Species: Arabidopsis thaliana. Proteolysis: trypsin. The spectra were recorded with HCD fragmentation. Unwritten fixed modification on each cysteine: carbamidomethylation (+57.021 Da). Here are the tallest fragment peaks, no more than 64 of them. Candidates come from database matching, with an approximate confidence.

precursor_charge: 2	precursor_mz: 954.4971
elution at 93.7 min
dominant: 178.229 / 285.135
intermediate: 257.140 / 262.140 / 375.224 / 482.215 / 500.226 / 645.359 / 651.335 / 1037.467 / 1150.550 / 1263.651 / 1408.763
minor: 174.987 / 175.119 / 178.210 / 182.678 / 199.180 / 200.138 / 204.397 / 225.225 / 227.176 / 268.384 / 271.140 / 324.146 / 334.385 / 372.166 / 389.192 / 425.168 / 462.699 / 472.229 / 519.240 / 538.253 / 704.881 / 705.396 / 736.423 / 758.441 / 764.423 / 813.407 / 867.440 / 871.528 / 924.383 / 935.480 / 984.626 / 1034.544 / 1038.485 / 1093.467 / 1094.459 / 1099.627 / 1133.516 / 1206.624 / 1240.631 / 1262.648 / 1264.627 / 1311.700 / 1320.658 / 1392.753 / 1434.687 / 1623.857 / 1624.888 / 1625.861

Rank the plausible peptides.
1) HFSQPPDDLLIGNVIDK (confidence 99%)

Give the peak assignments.
| m/z | ion |
|---|---|
| 199.180 | LL-CO internal |
| 227.176 | LL internal |
| 257.140 | a2 |
| 262.140 | y2 |
| 271.140 | GNV internal |
| 285.135 | b2 |
| 372.166 | b3 |
| 375.224 | y3 |
| 425.168 | PPDD internal |
| 462.699 | b8^2 |
| 472.229 | a4 |
| 482.215 | b4-H2O |
| 500.226 | b4 |
| 519.240 | b9^2 |
| 538.253 | PPDDL internal |
| 645.359 | y6 |
| 651.335 | PPDDLL internal |
| 704.881 | y13^2 |
| 758.441 | y7 |
| 871.528 | y8 |
| 924.383 | b8 |
| 984.626 | y9 |
| 1037.467 | b9 |
| 1099.627 | y10 |
| 1133.516 | b10-NH3 |
| 1150.550 | b10 |
| 1263.651 | b11 |
| 1311.700 | y12 |
| 1320.658 | b12 |
| 1408.763 | y13 |
| 1434.687 | b13 |
| 1623.857 | y15 |

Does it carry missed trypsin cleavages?
No.

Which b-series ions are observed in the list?
b2, b3, b4, b8, b9, b10, b11, b12 and b13.

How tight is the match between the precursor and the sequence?
Taking 954.4967 as the calculated m/z, the error equals +0.4 ppm.

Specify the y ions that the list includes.
y2, y3, y6, y7, y8, y9, y10, y12, y13 and y15.